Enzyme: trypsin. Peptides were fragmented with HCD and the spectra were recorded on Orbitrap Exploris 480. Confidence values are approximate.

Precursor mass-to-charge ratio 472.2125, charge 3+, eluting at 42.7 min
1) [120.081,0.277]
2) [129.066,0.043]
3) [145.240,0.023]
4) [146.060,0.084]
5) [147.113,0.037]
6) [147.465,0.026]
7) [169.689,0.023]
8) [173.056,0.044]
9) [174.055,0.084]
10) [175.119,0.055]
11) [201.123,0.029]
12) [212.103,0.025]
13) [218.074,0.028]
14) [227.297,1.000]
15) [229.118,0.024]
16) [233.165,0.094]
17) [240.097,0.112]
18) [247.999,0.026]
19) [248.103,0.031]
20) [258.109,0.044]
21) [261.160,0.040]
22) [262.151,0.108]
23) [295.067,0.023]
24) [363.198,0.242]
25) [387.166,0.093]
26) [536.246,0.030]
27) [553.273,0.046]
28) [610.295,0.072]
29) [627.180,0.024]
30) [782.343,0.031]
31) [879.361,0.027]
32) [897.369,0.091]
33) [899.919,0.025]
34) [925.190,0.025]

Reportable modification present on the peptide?
Yes, it is modified: oxidation to kynurenine on W9.

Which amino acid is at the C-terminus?
Arginine [R].

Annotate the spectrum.
y(1) +R	175.119
y(2) +S	262.151
y(3) +T	363.198
y(4) +W(kyn)	553.273
y(5) +G	610.295
y(7) +GD	782.343
y(8) +D	897.369
b(2) +EQ	258.109
y(4)-NH3	536.246
y(8)-H2O	879.361
b(2)-H2O	240.097
b(3)-H2O	387.166
internal DG	173.056
internal LD-CO	201.123
internal LD	229.118
internal FL-CO	233.165
internal GW(kyn)	248.103
internal FL	261.160
immonium F	120.081

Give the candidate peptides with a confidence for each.
EQFLDGDGW(kyn)TSR
Reliability: probable, 90%